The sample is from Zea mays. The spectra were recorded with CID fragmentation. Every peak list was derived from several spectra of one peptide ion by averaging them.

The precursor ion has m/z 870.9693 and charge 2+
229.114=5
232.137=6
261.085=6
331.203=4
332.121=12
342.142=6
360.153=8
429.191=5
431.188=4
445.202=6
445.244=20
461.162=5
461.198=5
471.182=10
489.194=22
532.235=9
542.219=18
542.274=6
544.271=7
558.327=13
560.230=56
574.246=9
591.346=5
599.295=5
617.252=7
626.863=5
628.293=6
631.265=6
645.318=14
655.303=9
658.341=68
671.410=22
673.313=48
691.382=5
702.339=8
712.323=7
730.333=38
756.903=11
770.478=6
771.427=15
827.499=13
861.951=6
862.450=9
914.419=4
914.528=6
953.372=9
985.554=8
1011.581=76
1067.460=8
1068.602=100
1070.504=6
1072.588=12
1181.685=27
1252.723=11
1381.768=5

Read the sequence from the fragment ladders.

Neutral precursor mass: 1739.924 Da, from m/z 870.9693 at charge 2+.

With water plus a proton (19.018) as the starting point, the y ladder from the C-terminus reads:
y2 232.137: +213.119 = a gap (could be G + R, or N + V, in either order)
y3 331.203: +99.066 = V
y4 445.244: +114.041 = N
y5 558.327: +113.083 = L/I
y6 671.410: +113.083 = L/I
y7 770.478: +99.068 = V
y8 827.499: +57.021 = G
y9 914.528: +87.029 = S
y10 1011.581: +97.053 = P
y11 1068.602: +57.021 = G
y12 1181.685: +113.083 = L/I
y13 1252.723: +71.038 = A
y14 1381.768: +129.045 = E
MH+ exceeds the last y ion by 359.16, corresponding to an open gap

Take a proton (1.007) as the start and read the b series from the N-terminus:
b2 229.114: +228.107 = a gap (could be D + L/I, or E + V, or M + P, in either order)
b3 360.153: +131.039 = M
b4 489.194: +129.041 = E
b5 560.230: +71.036 = A
b6 673.313: +113.083 = L/I
b7 730.333: +57.020 = G
b9 914.419: +184.086 = a gap (could be P + S, in either order)
b ion 1070.504: +156.085 = a gap (could be R, or G + V, in either order)

These steps get as far as <228.107>MEALGPSGVLLNV<213.119>, leaving the gaps open. Leu and Ile weigh the same, so both are written L.

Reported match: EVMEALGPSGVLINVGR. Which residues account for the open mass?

228.107 = EV (calculated 228.111)
213.119 = GR (calculated 213.123)
Whole peptide: calculated 1739.924 Da, measured 1739.924.

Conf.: 0.99
Fragment ions: {"b2": 229.114, "y2": 232.137, "internal-ME": 261.085, "y3": 331.203, "internal-MEA": 332.121, "b3-18": 342.142, "b3": 360.153, "internal-VMEA": 431.188, "internal-MEAL": 445.202, "y4": 445.244, "a4": 461.198, "b4-18": 471.182, "b4": 489.194, "a5": 532.235, "b5-18": 542.219, "y5": 558.327, "b5": 560.230, "y12(2+)": 591.346, "y13(2+)": 626.863, "a6": 645.318, "b6-18": 655.303, "y6": 671.410, "b6": 673.313, "y14(2+)": 691.382, "a7": 702.339, "b7-18": 712.323, "b7": 730.333, "y15(2+)": 756.903, "y7": 770.478, "y8": 827.499, "precursor-18(2+)": 861.951, "precursor-17(2+)": 862.450, "b9": 914.419, "y9": 914.528, "y10": 1011.581, "y11": 1068.602, "b11": 1070.504, "y12": 1181.685, "y13": 1252.723, "y14": 1381.768}